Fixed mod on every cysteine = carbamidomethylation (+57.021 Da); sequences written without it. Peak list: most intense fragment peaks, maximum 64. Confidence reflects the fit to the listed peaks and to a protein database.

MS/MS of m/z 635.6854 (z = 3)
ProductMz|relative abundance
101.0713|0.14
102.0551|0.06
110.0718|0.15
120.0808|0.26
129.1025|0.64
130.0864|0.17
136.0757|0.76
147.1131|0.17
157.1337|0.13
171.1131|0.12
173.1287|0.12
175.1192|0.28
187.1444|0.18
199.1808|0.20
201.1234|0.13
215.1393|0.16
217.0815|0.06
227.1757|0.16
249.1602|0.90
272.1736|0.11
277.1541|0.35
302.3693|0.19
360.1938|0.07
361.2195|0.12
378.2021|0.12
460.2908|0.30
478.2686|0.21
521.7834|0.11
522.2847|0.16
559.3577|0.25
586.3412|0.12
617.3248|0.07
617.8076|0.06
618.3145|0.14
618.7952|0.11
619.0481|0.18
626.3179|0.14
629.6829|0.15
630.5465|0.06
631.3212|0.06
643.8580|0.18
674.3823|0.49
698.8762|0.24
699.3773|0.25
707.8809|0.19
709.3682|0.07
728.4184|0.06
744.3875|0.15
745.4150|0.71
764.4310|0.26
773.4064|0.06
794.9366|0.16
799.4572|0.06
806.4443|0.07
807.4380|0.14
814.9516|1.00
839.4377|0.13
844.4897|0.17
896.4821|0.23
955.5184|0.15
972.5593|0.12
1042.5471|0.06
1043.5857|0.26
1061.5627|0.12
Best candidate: LYTLQDKAQVADVVVSR (99%)
Elemental formula: C84H141N23O27
Precursor mass error: -1.2 ppm
Bonds covered: 15 of 16
Protein: Fatty acid synthase (FASN, P49327)
Position in protein: 1066-1082
Neutral mass: 1904.034 Da
Order not shown by the fragments: V15-S16
Assigned peaks: 814.9516: y15^2; 249.1602: a2; 136.0757: immonium Y; 745.4150: y7; 674.3823: y6; 277.1541: b2; 460.2908: y4; 175.1192: y1; 764.4310: y14^2; 1043.5857: y10; 559.3577: y5; 699.3773: y13-17^2; 698.8762: y13-18^2; 896.4821: y16^2; 478.2686: y9-17^2; 707.8809: y13^2; 187.1444: int TL-28; 643.8580: y12^2; 844.4897: y8; 522.2847: b9-18^2; 215.1393: int TL; 955.5184: y9-17; 629.6829: prec-18^3; 101.0713: immonium Q; 361.2195: y3; 972.5593: y9; 586.3412: y11^2; 171.1131: int VA; 378.2021: b3; 1061.5627: b9; 360.1938: b3-18; 806.4443: y15-17^2

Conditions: The sample derives from Homo sapiens. The sample: material: cultured breast cancer cells. The peptides come from proteins digested with trypsin. The fragmentation method was HCD.